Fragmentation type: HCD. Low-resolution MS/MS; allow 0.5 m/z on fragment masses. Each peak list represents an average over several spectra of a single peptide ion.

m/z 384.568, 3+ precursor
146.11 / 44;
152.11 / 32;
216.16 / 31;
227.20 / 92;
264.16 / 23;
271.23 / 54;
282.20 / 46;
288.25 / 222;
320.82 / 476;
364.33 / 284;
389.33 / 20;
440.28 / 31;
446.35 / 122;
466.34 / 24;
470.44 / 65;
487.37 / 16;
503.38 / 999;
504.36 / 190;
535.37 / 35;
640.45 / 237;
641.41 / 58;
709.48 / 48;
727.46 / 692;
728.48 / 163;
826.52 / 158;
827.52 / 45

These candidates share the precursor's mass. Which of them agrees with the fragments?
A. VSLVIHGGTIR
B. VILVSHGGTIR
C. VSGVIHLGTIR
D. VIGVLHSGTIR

B fits best. Counting the matched b and y ions gives 6 for A, 10 for B, 3 for C and 4 for D.

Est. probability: 0.99
Assigned peaks: y2-NH3 = 271.23, y2 = 288.25, y6(2+) = 320.82, y7(2+) = 364.33, y3 = 389.33, y4 = 446.35, y9(2+) = 470.44, y5 = 503.38, y5 13C = 504.36, y6 = 640.45, y6 13C = 641.41, y7-H2O = 709.48, y7 = 727.46, y7 13C = 728.48, y8 = 826.52, y8 13C = 827.52